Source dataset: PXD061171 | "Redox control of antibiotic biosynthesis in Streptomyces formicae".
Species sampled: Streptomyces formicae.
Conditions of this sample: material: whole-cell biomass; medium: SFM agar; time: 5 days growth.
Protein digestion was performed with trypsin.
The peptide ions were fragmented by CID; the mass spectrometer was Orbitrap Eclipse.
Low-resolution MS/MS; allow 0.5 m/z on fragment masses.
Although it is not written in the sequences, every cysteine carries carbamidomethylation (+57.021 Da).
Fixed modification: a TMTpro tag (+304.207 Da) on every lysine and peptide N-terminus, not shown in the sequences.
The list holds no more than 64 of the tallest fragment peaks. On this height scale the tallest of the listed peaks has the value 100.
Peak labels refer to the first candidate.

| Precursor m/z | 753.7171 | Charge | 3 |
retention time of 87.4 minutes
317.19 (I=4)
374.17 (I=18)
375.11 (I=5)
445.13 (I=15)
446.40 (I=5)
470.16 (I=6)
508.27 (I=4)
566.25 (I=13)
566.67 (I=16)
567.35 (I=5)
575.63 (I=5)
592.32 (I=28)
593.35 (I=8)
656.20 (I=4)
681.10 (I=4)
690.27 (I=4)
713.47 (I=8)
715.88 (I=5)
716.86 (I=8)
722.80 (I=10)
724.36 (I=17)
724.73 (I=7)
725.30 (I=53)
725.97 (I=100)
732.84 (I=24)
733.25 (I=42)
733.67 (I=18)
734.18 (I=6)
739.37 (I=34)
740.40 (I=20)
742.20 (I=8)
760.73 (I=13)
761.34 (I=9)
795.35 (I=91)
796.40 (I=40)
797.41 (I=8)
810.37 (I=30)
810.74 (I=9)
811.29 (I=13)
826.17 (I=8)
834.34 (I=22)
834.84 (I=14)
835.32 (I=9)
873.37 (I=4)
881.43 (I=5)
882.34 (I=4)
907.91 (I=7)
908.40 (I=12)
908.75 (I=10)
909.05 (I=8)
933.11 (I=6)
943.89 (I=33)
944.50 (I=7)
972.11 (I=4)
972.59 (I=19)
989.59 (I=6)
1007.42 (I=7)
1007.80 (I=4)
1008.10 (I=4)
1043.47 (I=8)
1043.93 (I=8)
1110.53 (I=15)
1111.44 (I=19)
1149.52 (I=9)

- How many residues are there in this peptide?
  Number of residues: 19.

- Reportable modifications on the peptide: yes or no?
  No modifications to list.

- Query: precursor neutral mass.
  2258.129 Da, calculated as (m/z − 1.00728) × 3.

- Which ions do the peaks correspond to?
  317.19 is y3, 374.17 is y4, 445.13 is y5, 592.32 is y6, 739.37 is y7, 810.37 is y8, 881.43 is y9, 1110.53 is y11, 733.25 is y15^2+, 795.35 is b4, 1149.52 is b8, 725.30 is b11^2+, 760.73 is b12^2+, 834.34 is b13^2+, 908.40 is b14^2+, 943.89 is b15^2+, 972.11 is b16^2+, 1007.42 is b17^2+, 1043.47 is b18^2+, 375.11 is y4 13C, 593.35 is y6 13C, 740.40 is y7 13C, 796.40 is b4 13C

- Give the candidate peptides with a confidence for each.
  - EFDVPGTVDNAAFFAGAAR (confident)

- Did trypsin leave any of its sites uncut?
  Zero missed sites.

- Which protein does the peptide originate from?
  4-aminobutyraldehyde dehydrogenase (KY5_5822, A0A291QGB6), residues 109 to 127.